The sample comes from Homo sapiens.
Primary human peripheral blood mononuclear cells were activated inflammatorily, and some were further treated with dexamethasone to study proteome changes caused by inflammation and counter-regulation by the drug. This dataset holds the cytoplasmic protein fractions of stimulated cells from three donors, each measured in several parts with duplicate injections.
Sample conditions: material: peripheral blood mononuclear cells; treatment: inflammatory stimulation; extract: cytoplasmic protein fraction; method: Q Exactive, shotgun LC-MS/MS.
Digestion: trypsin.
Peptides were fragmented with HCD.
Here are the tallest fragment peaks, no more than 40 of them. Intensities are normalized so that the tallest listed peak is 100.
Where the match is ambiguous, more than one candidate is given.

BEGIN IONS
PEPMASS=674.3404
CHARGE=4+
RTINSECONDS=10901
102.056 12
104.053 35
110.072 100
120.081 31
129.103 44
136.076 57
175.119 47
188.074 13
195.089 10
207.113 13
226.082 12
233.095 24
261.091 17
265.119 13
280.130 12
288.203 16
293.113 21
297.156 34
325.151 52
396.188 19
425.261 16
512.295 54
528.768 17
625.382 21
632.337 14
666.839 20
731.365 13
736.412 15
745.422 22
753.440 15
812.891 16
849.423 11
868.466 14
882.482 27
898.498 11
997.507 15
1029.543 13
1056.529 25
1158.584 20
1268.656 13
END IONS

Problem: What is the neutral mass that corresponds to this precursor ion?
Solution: 2693.332 Da; that is (m/z − 1.00728) times 4.

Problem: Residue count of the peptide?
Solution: 23 residues long.

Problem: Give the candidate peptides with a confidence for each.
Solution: MEEIGRISIEMHGTLEDQLSHLR [firm]

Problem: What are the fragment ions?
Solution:
102.056	imm. E
104.053	imm. M
110.072	imm. H
175.119	y1
195.089	int. HG
233.095	a2
261.091	b2
288.203	y2
425.261	y3
512.295	y4
625.382	y5
736.412	y6-NH3
753.440	y6
849.423	b15++
868.466	y7
997.507	y8
1029.543	b9
1158.584	b10
1268.656	y11

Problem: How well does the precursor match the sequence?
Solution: From the calculated m/z, 674.3389, an error of +2.2 ppm follows.

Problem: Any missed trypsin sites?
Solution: 1 left uncut: after R6.

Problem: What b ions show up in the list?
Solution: b2, b9, b10 and b15.